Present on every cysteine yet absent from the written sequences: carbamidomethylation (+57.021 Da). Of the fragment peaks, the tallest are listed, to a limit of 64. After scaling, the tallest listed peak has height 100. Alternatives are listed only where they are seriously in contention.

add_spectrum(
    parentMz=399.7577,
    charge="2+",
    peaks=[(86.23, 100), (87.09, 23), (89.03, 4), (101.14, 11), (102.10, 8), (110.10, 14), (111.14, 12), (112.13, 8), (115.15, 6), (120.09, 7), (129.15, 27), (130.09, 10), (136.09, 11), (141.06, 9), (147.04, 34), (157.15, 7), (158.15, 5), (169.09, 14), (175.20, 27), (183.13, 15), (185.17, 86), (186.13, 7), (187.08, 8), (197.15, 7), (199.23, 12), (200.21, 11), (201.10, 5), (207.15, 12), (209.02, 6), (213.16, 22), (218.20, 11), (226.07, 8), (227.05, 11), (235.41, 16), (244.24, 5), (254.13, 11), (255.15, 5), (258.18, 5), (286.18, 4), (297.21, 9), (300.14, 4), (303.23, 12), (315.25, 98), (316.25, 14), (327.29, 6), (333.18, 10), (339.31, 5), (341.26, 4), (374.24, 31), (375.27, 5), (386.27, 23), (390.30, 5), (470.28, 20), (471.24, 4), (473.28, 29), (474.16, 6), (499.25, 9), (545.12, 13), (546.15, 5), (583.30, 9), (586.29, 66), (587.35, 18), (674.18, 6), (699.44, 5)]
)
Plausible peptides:
#1 [Acetyl]-GILVNIK 0.85
#2 VLLPTQK 0.15
Modifications: acetylation on the N-terminus
Calculated monoisotopic mass: 797.5011 Da
Precursor mass error: -0.3 ppm
Backbone bonds with an ion: 5 of 6
Precursor neutral mass: 797.501 Da
Peak annotations, assuming the first: 86.23 imm(L/I); 129.15 y1-H2O; 147.04 y1; 185.17 a2; 213.16 b2; 374.24 y3; 375.27 y3 iso1; 473.28 y4; 474.16 y4 iso1; 586.29 y5; 587.35 y5 iso1; 699.44 y6

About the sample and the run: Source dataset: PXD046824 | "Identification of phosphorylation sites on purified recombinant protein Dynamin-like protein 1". This one is from Homo sapiens. The sample: material: purified recombinant Drp1 protein; extract: in-gel trypsin digest. The measurements were made on Orbitrap Fusion. Expect fragment mass errors of up to 0.5 m/z.